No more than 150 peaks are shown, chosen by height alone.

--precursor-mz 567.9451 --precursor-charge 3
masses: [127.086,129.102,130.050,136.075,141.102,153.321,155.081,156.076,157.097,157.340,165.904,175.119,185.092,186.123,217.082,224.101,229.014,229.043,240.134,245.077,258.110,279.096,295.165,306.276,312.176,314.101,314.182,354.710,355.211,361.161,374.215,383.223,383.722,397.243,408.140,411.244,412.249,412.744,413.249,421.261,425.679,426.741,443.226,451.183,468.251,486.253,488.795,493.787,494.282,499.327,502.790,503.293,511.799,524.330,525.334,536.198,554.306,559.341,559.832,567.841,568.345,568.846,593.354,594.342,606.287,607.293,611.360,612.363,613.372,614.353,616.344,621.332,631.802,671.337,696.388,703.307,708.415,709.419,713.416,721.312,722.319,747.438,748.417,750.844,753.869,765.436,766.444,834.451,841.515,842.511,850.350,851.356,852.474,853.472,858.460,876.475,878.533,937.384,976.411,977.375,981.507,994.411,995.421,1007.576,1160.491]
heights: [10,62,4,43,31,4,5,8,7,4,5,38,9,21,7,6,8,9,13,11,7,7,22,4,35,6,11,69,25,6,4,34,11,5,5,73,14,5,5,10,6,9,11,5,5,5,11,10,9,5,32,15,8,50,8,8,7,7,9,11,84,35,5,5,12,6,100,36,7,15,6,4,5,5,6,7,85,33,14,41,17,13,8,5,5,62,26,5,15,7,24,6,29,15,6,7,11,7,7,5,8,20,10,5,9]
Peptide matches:
- KQE[Carbamidomethyl]YDESGPSIVHR	45%
- [Carbamidomethyl]-KQEYDESGPSIVHR	25%
- K[Carbamidomethyl]QEYDESGPSIVHR	15%
The peaks do not settle the modification site.
Measured neutral mass: 1700.813 Da
Peak annotations under the best match: internal GP-CO = 127.09 | imm Y = 136.08 | internal GP = 155.08 | internal PS-CO = 157.10 | y1+ = 175.12 | internal PS = 185.09 | internal ES = 217.08 | b2-NH3+ = 240.13 | internal DE = 245.08 | internal YD = 279.10 | y2+ = 312.18 | y6++ = 354.71 | y6++ M+1 = 355.21 | b5++ = 361.16 | y7-H2O++ = 374.22 | y7++ = 383.22 | y7++ M+1 = 383.72 | internal PSIV = 397.24 | internal YDE = 408.14 | y3+ = 411.24 | y3+ M+1 = 412.25 | y3+ M+2 = 413.25 | b6++ = 425.68 | y8++ = 426.74 | b3+ = 443.23 | y4+ = 524.33 | y4+ M+1 = 525.33 | y5-H2O+ = 593.35 | y5-NH3+ = 594.34 | b4+ = 606.29 | b4+ M+1 = 607.29 | y5+ = 611.36 | y5+ M+1 = 612.36 | y5+ M+2 = 613.37 | b5-H2O+ = 703.31 | y6+ = 708.42 | y6+ M+1 = 709.42 | b5+ = 721.31 | b5+ M+1 = 722.32 | y7-H2O+ = 747.44 | y7-NH3+ = 748.42 | y7+ = 765.44 | y7+ M+1 = 766.44 | y8-H2O+ = 834.45 | b6+ = 850.35 | b6+ M+1 = 851.36 | y8+ = 852.47 | y8+ M+1 = 853.47 | b7+ = 937.38 | b8-H2O+ = 976.41 | b8-NH3+ = 977.38 | y9+ = 981.51 | b8+ = 994.41 | b8+ M+1 = 995.42 | b10-H2O+ = 1160.49

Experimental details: Origin (species): Homo sapiens. Sample details: material: frontal cortex; clinical group: Alzheimer's disease. For digestion, Lys-N was used. Acquisition: HCD on Orbitrap Eclipse.